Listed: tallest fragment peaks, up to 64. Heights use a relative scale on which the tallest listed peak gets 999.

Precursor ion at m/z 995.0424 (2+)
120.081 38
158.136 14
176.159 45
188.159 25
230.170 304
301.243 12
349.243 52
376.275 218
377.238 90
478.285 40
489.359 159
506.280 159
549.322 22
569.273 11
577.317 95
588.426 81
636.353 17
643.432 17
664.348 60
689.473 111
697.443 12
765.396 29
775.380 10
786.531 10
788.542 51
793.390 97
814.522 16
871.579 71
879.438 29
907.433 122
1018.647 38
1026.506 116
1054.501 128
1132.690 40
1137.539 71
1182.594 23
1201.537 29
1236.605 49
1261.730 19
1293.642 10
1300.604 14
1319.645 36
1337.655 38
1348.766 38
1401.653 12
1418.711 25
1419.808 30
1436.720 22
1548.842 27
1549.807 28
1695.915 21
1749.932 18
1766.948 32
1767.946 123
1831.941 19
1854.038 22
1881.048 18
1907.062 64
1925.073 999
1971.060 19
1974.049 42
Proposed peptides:
#1 (tmt)-FEASENFM(ox)VTVLK(tmt), probability 99%
Modifications: a TMT 6/10/11-plex tag on the N-terminus, oxidation on M8 and a TMT 6/10/11-plex tag on K13; Elemental formula: C85[13C]8H147N17[15N]2O26S; Share of listed intensity explained: 61%; Bond coverage: 12 of 12; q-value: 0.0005; From protein: Eukaryotic translation initiation factor 5A (NEMVEDRAFT_v1g176002, A7T0N1); Protein positions: 131-143; Order taken from the database: none
Fragment matches: 120.081: imm. F, 230.170: cleaved tag, 349.243: a1, 376.275: y1, 377.238: b1, 478.285: a2, 489.359: y2, 506.280: b2, 549.322: a3, 577.317: b3, 588.426: y3, 636.353: a4, 664.348: b4, 689.473: y4, 765.396: a5, 775.380: b5-H2O, 788.542: y5, 793.390: b5, 871.579: y6-CH4SO, 879.438: a6, 907.433: b6, 1018.647: y7-CH4SO, 1026.506: a7, 1054.501: b7, 1132.690: y8-CH4SO, 1137.539: b8-CH4SO, 1201.537: b8, 1236.605: b9-CH4SO, 1261.730: y9-CH4SO, 1300.604: b9, 1337.655: b10-CH4SO, 1348.766: y10-CH4SO, 1401.653: b10, 1419.808: y11-CH4SO, 1436.720: b11-CH4SO, 1548.842: y12-CH4SO, 1549.807: b12-CH4SO

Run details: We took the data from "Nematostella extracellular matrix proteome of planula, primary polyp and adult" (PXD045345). The sample material stems from Nematostella vectensis. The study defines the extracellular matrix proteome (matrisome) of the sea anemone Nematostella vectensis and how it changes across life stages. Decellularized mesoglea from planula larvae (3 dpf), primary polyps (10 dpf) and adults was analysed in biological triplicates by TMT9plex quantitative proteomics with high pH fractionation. The sample: material: decellularized mesoglea (extracellular matrix). The enzyme used for digestion was trypsin. Instrument used: Q Exactive.